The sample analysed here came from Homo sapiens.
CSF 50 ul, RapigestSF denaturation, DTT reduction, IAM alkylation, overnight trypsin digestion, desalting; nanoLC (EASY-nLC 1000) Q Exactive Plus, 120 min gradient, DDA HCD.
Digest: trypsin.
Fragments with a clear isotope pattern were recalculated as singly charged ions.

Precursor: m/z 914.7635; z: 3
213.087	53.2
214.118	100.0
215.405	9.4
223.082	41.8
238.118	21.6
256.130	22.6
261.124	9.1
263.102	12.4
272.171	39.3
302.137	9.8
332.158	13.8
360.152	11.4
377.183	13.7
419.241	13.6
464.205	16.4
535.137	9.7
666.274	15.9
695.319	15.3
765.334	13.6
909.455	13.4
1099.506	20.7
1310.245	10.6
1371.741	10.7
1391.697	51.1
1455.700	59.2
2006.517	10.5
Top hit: [+57.0215]-GVYSSDVFDIFPGTYQTLEM[+15.9949]FPR
Assignment confidence: 40%
Other contenders: none close
Observed mass: 2741.269 Da
Fragment matches:
- b2, 214.118
- int. PGT-H2O, 238.118
- int. PGT, 256.130
- int. FD, 263.102
- y2, 272.171
- int. SDV, 302.137
- b3, 377.183
- y3, 419.241
- b6, 666.274
- y5, 695.319
- b7, 765.334
- y7, 909.455
- y12-CH4SO, 1391.697
- y12, 1455.700